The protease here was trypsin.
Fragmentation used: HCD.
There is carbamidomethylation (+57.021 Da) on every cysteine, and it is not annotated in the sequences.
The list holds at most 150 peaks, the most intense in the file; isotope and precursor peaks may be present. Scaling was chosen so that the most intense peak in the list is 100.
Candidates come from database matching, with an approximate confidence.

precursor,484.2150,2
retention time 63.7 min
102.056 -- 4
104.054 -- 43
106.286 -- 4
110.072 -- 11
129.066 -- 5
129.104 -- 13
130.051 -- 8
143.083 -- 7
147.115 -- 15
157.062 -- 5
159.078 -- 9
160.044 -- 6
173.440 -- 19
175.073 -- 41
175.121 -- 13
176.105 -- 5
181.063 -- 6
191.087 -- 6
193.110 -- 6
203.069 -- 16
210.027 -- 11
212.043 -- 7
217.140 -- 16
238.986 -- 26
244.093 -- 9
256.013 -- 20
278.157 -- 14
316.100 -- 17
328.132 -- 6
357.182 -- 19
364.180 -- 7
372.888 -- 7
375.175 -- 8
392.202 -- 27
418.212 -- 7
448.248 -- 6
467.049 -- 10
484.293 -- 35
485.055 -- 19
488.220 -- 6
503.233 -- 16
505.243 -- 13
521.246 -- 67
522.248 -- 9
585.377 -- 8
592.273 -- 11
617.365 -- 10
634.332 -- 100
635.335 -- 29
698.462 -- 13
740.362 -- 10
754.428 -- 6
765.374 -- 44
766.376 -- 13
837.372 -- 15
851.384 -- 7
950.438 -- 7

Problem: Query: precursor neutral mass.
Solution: Computed: 966.415 Da. Method: (m/z − 1.00728) × 2.

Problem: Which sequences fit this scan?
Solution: DSMIENMK
Confidence in the match: 0.99

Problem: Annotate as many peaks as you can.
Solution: {"147.115": "y1", "278.157": "y2", "392.202": "y3", "521.246": "y4", "634.332": "y5", "765.374": "y6", "203.069": "b2", "129.104": "y1-H2O", "375.175": "y3-NH3", "503.233": "y4-H2O", "316.100": "b3-H2O", "175.073": "a2", "357.182": "internal IEN", "488.220": "internal MIEN", "102.056": "immonium E", "104.054": "immonium M", "522.248": "y4 M+1", "635.335": "y5 M+1", "766.376": "y6 M+1"}

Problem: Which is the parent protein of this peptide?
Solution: General vesicular transport factor p115 (USO1, O60763), residues 757 to 764.

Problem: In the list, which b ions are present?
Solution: b2.